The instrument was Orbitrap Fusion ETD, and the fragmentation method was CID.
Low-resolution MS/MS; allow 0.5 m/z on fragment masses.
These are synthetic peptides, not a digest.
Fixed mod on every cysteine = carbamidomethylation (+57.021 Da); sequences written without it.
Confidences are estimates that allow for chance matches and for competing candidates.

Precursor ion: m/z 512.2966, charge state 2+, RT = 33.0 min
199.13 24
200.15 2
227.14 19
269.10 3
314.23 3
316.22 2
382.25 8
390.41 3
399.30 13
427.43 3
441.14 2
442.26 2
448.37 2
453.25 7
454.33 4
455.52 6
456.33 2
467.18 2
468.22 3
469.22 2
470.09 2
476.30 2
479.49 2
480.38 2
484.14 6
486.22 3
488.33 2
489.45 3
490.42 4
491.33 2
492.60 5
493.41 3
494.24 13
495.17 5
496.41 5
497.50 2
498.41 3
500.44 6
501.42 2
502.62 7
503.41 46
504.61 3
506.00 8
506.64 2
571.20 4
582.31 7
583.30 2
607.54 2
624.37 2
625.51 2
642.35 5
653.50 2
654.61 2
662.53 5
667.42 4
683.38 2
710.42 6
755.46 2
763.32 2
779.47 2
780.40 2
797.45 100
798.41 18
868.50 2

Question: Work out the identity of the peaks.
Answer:
269.10 y2+
382.25 y3+
453.25 y4+
582.31 y5+
710.42 y6+
797.45 y7+
399.30 y7++
227.14 b2+
314.23 b3+
442.26 b4+
642.35 b6+
755.46 b7+
868.50 b8+
780.40 y7-NH3+
199.13 a2+
503.41 parent-H2O++
583.30 y5+ 13C
798.41 y7+ 13C

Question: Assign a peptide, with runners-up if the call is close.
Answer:
1) LISQEALLH [0.99]

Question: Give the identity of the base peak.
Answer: At m/z 797.45 the ion is y7+, which denotes the last 7 residues (SQEALLH), charge 1+.